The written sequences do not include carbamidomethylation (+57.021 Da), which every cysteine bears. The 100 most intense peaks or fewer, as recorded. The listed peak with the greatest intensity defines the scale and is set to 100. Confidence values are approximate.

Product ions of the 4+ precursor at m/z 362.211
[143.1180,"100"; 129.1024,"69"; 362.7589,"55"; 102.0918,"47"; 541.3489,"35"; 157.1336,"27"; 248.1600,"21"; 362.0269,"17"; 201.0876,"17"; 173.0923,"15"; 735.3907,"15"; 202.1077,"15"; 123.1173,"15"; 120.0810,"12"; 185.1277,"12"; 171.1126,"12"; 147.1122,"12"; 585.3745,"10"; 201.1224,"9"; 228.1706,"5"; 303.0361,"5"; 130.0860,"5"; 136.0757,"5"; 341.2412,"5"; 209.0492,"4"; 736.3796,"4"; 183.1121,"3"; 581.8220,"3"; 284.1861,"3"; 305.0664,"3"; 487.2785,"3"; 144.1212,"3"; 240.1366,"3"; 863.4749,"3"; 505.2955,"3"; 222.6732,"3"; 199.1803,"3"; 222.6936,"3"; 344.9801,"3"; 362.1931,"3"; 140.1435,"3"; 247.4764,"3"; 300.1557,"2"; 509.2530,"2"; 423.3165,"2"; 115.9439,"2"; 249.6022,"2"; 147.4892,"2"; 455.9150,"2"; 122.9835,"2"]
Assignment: GLLAEVKTEKETK (very strong, 99%)
Monoisotopic mass: 1444.8137 Da; Explained intensity: 41%; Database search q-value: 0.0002; Source protein: HpcH/HpaI aldolase/citrate lyase domain-containing protein (BJF96_g15, A0A2J8CHM9); Taxon: Verticillium dahliae; Observed mass: 1444.815 Da; Residues the ladder does not order: G1-L2, A4-V6, T8-E9, K10-E11
Fragment matches: 143.12 is a2 | 129.10 is y1-18 | 248.16 is y2 | 735.39 is y6 | 171.11 is b2 | 147.11 is y1 | 130.09 is y1-17 | 581.82 is y10^2+ | 487.28 is y4-18 | 144.12 is a2 M+1 | 863.47 is y7 | 505.30 is y4 | 300.16 is int AEV

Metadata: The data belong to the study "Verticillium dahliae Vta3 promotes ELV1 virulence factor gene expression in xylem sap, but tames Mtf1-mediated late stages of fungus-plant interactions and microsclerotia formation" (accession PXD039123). Sample: Verticillium dahliae JR2. The study examines how the transcription factor Vta3 of the tomato wilt fungus Verticillium dahliae controls virulence genes and the regulator Mtf1. For proteomics, GFP-Trap pull-downs from the wild type, a free-GFP strain and a Vta3-GFP strain tested whether Mtf1 co-purifies with Vta3. The sample: strain: JR2; material: mycelium; medium: potato dextrose medium; time: 5 days growth; extract: GFP-Trap pull-down eluate. Digestion protease: trypsin. Spectra were acquired on Q Exactive HF. These are deconvoluted peaks, so an ion of higher charge, the precursor included, can appear at its 1+ m/z.